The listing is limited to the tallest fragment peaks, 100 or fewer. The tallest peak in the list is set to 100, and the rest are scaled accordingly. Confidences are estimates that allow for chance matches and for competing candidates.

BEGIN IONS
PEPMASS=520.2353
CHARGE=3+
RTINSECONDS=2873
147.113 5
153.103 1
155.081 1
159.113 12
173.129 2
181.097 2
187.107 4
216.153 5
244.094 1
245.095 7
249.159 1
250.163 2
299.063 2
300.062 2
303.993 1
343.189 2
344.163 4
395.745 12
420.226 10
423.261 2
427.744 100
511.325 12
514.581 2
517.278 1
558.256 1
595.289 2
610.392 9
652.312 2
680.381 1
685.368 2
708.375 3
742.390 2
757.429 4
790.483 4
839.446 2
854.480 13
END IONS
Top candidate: SPEDGGYAYEITEK
Probability correct: 0.60
Precursor neutral mass: 1557.684 Da
Peak labels:
mz,ion
147.113,y1
Likely interfering peptide: SVPM(+15.99)VPPGIK (2+), giving b2 187.107, y5 511.325, y6 610.392, y7 757.429, y8 854.480

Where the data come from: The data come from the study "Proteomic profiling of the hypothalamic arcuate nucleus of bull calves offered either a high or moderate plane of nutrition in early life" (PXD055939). Sample: Bos taurus. Proteins were proteolysed with trypsin. Note that the data were acquired on Q Exactive HF with HCD fragmentation.